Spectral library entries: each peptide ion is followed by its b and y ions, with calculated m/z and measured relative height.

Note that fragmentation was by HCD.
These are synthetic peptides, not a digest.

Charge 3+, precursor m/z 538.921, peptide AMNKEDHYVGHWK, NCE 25
147.113(0.13) <y(1)>
203.085(0.15) <b(2)>
317.128(0.05) <b(3)>
333.192(0.21) <y(2)>
395.206(0.09) <y(6)++>
413.679(0.45) <b(7)++>
463.735(0.12) <y(7)++>
495.211(0.24) <b(8)++>
521.249(0.10) <y(8)++>
527.273(0.27) <y(4)>
544.745(0.08) <b(9)++>
574.265(0.05) <b(5)>
585.770(0.05) <y(9)++>
626.341(0.34) <y(5)>
641.785(0.37) <b(11)++>
649.817(0.17) <y(10)++>
689.292(0.16) <b(6)>
706.839(1.00) <y(11)++>
734.825(0.12) <b(12)++>
772.359(0.14) <y(12)++>
789.404(0.31) <y(6)>
826.351(0.12) <b(7)>

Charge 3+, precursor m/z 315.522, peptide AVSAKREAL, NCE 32
132.102(0.31) <y(1)>
171.113(0.13) <b(2)>
203.139(0.06) <y(2)>
308.692(0.20) <y(5)++>
344.211(0.25) <y(6)++>
387.727(0.41) <y(7)++>
488.283(0.46) <y(4)>
616.378(1.00) <y(5)>
687.415(0.50) <y(6)>
774.447(0.45) <y(7)>

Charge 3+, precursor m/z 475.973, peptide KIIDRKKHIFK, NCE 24
147.113(0.04) <y(1)>
294.181(0.02) <y(2)>
441.798(0.01) <b(7)++>
470.297(1.00) <b(4)>
478.811(0.05) <y(7)++>
536.325(0.02) <y(8)++>
566.869(0.02) <b(9)++>
592.867(0.21) <y(9)++>
640.404(0.11) <b(10)++>
649.409(0.35) <y(10)++>

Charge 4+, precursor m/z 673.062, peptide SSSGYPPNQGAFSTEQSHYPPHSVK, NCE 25
175.071(0.04) <b(2)>
482.188(0.11) <b(5)>
548.599(0.06) <y(14)+++>
654.820(0.02) <y(11)++>
704.336(0.08) <y(19)+++>
705.344(0.05) <y(12)++>
736.687(1.00) <y(20)+++>
748.860(0.16) <y(13)++>
791.042(0.02) <y(21)+++>
822.394(0.27) <y(14)++>
857.913(0.09) <y(15)++>
886.424(0.23) <y(16)++>
950.453(0.06) <y(17)++>
1046.454(0.01) <b(11)>
1056.001(0.01) <y(19)++>

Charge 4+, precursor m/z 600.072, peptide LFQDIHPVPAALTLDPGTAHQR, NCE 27
175.119(0.02) <y(1)>
220.622(0.01) <y(3)++>
256.137(0.01) <y(7)+++>
261.160(0.23) <b(2)>
303.178(0.03) <y(2)>
306.664(0.02) <y(5)++>
335.175(0.01) <y(6)++>
377.698(0.01) <b(6)++>
383.701(1.00) <y(7)++>
389.218(0.03) <b(3)>
403.551(0.01) <y(11)+++>
426.224(0.02) <b(7)++>
440.236(0.05) <y(3)>
441.215(0.12) <y(8)++>
475.758(0.09) <b(8)++>
483.260(0.21) <y(14)+++>
497.757(0.06) <y(9)++>
504.245(0.04) <b(4)>
511.274(0.05) <y(4)>
548.281(0.13) <y(10)++>
559.803(0.03) <b(10)++>
594.320(0.06) <y(17)+++>
595.322(0.10) <b(11)++>
604.823(0.05) <y(11)++>
612.321(0.04) <y(5)>
617.329(0.02) <b(5)>
632.015(0.02) <y(18)+++>
640.341(0.04) <y(12)++>
651.864(0.03) <b(12)++>
669.343(0.07) <y(6)>
670.357(0.05) <y(19)+++>
675.860(0.02) <y(13)++>
702.388(0.04) <b(13)++>
713.043(0.29) <y(20)+++>
724.386(0.27) <y(14)++>
754.388(0.07) <b(6)>
762.066(0.16) <y(21)+++>
766.395(0.59) <y(7)>
822.447(0.08) <y(16)++>
851.441(0.01) <b(7)>
881.422(0.19) <y(8)>
890.976(0.02) <y(17)++>
950.509(0.10) <b(8)>
994.506(0.06) <y(9)>
1095.554(0.04) <y(10)>
1118.599(0.02) <b(10)>
1189.636(0.06) <b(11)>
1302.720(0.01) <b(12)>